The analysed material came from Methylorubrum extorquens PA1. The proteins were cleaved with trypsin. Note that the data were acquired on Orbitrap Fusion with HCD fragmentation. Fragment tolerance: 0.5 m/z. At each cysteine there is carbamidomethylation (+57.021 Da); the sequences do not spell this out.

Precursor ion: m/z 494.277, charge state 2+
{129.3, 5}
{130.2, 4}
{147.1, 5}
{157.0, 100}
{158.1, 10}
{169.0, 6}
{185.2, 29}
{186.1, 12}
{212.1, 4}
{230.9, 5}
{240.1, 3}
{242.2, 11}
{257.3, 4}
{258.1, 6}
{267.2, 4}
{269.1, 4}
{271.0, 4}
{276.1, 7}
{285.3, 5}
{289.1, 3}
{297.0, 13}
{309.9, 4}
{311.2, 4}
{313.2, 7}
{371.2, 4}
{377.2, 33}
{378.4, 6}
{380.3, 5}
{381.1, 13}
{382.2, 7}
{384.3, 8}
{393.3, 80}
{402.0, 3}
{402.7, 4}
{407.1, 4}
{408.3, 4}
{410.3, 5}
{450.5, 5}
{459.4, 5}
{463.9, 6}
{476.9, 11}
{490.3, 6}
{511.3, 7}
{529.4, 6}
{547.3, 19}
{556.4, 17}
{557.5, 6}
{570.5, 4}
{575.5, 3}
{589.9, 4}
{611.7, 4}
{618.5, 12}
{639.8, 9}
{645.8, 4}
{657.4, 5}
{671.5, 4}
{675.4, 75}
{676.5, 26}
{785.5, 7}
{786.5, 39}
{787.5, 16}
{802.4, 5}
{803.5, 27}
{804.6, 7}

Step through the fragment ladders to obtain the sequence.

The precursor at m/z 494.277, charge 2+, has a neutral mass of 986.539 Da.

y ions read from the C-terminal end; the starting point is water plus a proton (19.018):
y1 147.1: +128.1 = K/Q
y2 276.1: +129.0 = E
y3 377.2: +101.1 = T
y4 490.3: +113.1 = L/I
y5 547.3: +57.0 = G
y6 618.5: +71.2 = A
y7 675.4: +56.9 = G
y8 803.5: +128.1 = K/Q
From the end of the y ladder to the whole peptide (MH+): 184.0 = a gap consistent with A + L/I, or P + S

b series read N-terminus first; origin at a proton (1.007):
b2 185.2: +184.2 = a gap consistent with A + L/I, or P + S
b3 313.2: +128.0 = K/Q

What the steps support is {184.2}(K/Q)GAGLTE(K/Q); they leave the rest open. L = Leu or Ile.

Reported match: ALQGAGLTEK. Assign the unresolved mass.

184.2 Da is AL, whose residues add up to 184.121.
The peptide's calculated mass is 986.540 Da.

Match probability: 99%
Fragment assignments: 147.1 (y1) | 157.0 (a2) | 185.2 (b2) | 276.1 (y2) | 313.2 (b3) | 377.2 (y3) | 378.4 (y3 isotope) | 393.3 (y8-H2O^2+) | 490.3 (y4) | 529.4 (y5-H2O) | 547.3 (y5) | 618.5 (y6) | 657.4 (y7-H2O) | 675.4 (y7) | 676.5 (y7 isotope) | 785.5 (y8-H2O) | 803.5 (y8) | 804.6 (y8 isotope)